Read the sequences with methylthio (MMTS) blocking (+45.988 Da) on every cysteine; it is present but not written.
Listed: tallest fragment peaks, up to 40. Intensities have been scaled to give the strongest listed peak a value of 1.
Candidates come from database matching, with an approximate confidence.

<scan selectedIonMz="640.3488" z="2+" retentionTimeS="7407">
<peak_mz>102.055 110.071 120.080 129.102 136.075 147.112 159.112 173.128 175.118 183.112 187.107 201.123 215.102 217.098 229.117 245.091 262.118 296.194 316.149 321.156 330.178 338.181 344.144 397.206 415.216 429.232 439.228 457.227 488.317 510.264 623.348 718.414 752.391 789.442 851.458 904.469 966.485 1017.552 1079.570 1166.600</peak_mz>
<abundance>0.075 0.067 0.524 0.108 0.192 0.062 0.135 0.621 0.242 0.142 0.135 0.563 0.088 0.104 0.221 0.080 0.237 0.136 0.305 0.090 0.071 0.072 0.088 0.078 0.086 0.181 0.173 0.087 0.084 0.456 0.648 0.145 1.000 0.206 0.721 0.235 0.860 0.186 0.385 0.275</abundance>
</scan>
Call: LSLDVEIATYR (confidence 99%)
Molecular formula: C57H94N14O19; Mass error: +0.8 ppm; Cleavages seen: 10 of 10; Precursor neutral mass: 1278.683 Da; Residues whose order the peaks leave open: none
Fragment assignments:
* 102.055 = imm. E
* 136.075 = imm. Y
* 173.128 = a2
* 175.118 = y1
* 183.112 = b2-H2O
* 187.107 = int(DV-CO)
* 201.123 = b2
* 215.102 = int(DV)
* 229.117 = int(LD)
* 296.194 = b3-H2O
* 316.149 = int(SLD)
* 321.156 = y2-NH3
* 338.181 = y2
* 344.144 = int(DVE)
* 415.216 = int(SLDV)
* 429.232 = b4
* 439.228 = y3
* 457.227 = int(LDVE)
* 510.264 = y4
* 623.348 = y5
* 752.391 = y6
* 851.458 = y7
* 966.485 = y8
* 1079.570 = y9
* 1166.600 = y10

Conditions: Organism: Homo sapiens. Recorded for this sample: strain: HEK293T; material: cells (anti-FLAG immunoprecipitate); treatment: empty vector control; time: 48 h after transfection; extract: glycine eluate, trypsin digest. Protease used: trypsin. Instrument: Q Exactive; fragmentation: HCD.